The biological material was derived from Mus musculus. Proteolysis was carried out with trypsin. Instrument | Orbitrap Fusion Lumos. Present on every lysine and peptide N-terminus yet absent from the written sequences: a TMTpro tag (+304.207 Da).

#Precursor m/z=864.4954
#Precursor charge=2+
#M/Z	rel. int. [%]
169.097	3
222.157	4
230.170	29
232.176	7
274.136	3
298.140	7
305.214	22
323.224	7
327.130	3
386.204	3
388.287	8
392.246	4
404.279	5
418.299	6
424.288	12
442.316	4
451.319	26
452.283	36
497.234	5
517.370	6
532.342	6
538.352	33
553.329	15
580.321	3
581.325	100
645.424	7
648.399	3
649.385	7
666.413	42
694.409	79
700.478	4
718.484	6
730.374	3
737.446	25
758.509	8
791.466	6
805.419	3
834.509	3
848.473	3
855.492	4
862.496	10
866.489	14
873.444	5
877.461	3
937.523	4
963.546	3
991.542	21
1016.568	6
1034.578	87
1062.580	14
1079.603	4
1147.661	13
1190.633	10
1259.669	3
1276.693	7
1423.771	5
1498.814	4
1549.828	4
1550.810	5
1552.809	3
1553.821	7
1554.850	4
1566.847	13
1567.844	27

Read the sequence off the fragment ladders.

Precursor m/z 864.4954 at 2+ works out to 1726.976 Da neutral mass.

y series | from C-terminus | start H2O + H+ (19.018):
y1 451.319: +432.301 = K(+304.21)
y2 538.352: +87.033 = S
y3 666.413: +128.061 = Q
y4 737.446: +71.033 = A
y5 866.489: +129.043 = E
y6 937.523: +71.034 = A
y7 1034.578: +97.055 = P
y8 1147.661: +113.083 = L/I
y9 1276.693: +129.032 = E
Delta mass, final y ion to intact peptide (MH+): 451.29 = F with the terminal +304.21

Reading from the N-terminal end, the b series starts at a proton (1.007):
b1 452.283: +451.276 = F with the terminal +304.21
b2 581.325: +129.042 = E
b3 694.409: +113.084 = L/I
b4 791.466: +97.057 = P
b5 862.496: +71.030 = A
b6 991.542: +129.046 = E
b7 1062.580: +71.038 = A
b8 1190.633: +128.053 = Q
Between the last b ion and the whole peptide (MH+ - H2O): 519.34 = tentatively K(+304.21) + S, order unknown

FELPAEAQSK, calculated mass 1726.975 Da, is the peptide that was matched. The masses do not tell L from I, so that choice is not read from the ladders.

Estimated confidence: confident
Matched peaks: 581.325 = b_2; 1034.578 = y_7; 694.409 = b_3; 666.413 = y_3; 452.283 = b_1; 538.352 = y_2; 451.319 = y_1; 737.446 = y_4; 305.214 = cleaved tag; 991.542 = b_6; 553.329 = a_2; 1062.580 = b_7; 866.489 = y_5; 1147.661 = y_8; 424.288 = a_1; 862.496 = b_5; 1190.633 = b_8; 649.385 = y_3-NH3; 1276.693 = y_9; 298.140 = PAE internal; 1016.568 = y_7-H2O; 791.466 = b_4; 497.234 = PAEAQ internal; 937.523 = y_6; 855.492 = precursor-H2O^2; 1259.669 = b_9-H2O; 648.399 = y_3-H2O; 169.097 = PA internal; 963.546 = a_6; 834.509 = a_5; 848.473 = y_5-H2O